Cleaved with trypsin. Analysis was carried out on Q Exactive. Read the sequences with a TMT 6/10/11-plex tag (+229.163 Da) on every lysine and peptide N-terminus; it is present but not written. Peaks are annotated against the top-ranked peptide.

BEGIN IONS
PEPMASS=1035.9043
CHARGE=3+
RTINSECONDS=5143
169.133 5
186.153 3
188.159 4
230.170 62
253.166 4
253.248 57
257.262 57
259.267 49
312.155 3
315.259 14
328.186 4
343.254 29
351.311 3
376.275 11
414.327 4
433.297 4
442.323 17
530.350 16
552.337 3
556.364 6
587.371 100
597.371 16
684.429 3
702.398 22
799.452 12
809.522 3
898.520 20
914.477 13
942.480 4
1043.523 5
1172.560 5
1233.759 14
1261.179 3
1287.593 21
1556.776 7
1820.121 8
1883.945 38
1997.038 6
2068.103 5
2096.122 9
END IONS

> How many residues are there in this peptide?
Residue count: 24.

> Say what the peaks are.
376.275 → y1 +K
433.297 → y2 +G
530.350 → y3 +P
587.371 → y4 +G
343.254 → b1 +L
442.323 → b2 +V
556.364 → b3 +N
684.429 → b4 +Q
799.452 → b5 +D
914.477 → b6 +D
1043.523 → b7 +E
1172.560 → b8 +E
1287.593 → b9 +D
1556.776 → b11 +LR
1883.945 → b14 +LVD
942.480 → b14 2+
1997.038 → b15 +L
2096.122 → b16 +V
315.259 → a1
414.327 → a2
2068.103 → a16
328.186 → internal LVD
230.170 → whole tag

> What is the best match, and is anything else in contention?
LVNQDDEEDLRLVDLVIPVNGPGK
Probability correct: 90%

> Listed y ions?
y1, y2, y3 and y4.

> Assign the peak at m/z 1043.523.
It is b7 at m/z 1043.523: the first 7 residues (LVNQDDE), charge 1+.